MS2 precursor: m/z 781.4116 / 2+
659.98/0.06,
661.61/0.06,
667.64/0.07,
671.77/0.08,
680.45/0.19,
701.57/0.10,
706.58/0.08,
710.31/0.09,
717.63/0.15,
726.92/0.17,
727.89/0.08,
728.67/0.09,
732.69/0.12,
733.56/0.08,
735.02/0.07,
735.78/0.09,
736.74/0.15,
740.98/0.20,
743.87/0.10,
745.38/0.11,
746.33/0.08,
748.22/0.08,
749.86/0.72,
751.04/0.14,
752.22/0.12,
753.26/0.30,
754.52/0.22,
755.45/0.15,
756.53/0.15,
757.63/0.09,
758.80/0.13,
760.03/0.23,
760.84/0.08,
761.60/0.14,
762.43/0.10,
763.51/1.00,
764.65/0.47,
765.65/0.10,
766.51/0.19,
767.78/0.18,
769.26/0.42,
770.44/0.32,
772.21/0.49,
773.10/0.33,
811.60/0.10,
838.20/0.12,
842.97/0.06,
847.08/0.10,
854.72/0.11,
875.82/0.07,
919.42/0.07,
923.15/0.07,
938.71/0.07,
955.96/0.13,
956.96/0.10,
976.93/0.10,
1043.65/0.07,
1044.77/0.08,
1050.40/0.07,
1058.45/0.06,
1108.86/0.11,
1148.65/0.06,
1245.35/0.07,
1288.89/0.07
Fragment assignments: [(706.58, "b(7)-NH3"), (717.63, "y(13)^2"), (772.21, "prec-H2O^2")]
Putative IDs: {"KPEVGIVTVTDEM[Oxidation]K": "90%"}
PTMs: oxidation on M13; Error: +1.1 ppm; Share of listed intensity explained: 7%; Bond coverage: 1 of 13; Order taken from the database: P2-K14

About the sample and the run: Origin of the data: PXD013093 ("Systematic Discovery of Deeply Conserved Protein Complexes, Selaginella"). The sample derives from Selaginella moellendorffii. Digestion was done with trypsin. Data were collected on Orbitrap Fusion Lumos. Expect fragment mass errors of up to 0.5 m/z.